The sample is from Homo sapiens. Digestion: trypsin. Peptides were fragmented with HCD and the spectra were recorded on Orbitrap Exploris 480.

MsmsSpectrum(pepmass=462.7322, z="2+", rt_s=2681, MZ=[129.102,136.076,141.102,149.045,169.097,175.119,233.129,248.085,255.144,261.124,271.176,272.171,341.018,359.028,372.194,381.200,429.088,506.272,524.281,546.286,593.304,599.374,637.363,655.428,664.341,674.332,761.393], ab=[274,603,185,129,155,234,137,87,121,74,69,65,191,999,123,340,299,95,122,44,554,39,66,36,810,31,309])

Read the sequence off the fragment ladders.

The 2+ precursor at m/z 462.7322 corresponds to a neutral mass of 923.450 Da.

y series, read from the C-terminus, starting from water plus a proton (19.018):
y1 175.119: +156.101 = R
y2 272.171: +97.052 = P
y4 506.272: +234.101 = possibly A + Y, or F + S, or H + P
y5 593.304: +87.032 = S
y6 664.341: +71.037 = A
y7 761.393: +97.052 = P
End of the y ladder to MH+: 163.06 = Y

Putting the steps together: YPAS[gap 234.101]PR. This is not a full sequence.

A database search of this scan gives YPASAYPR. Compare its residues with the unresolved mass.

234.101 = AY (calculated 234.100)
Whole peptide: calculated 923.450 Da, measured 923.450.

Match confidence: 99%
Peak identities: [(175.119, "y_1"), (272.171, "y_2"), (506.272, "y_4"), (593.304, "y_5"), (664.341, "y_6"), (761.393, "y_7"), (381.200, "y_7^2+"), (261.124, "b_2"), (255.144, "y_2-NH3"), (372.194, "y_7-H2O^2+"), (233.129, "a_2"), (141.102, "int. PA-CO"), (169.097, "int. PA"), (136.076, "Y immonium")]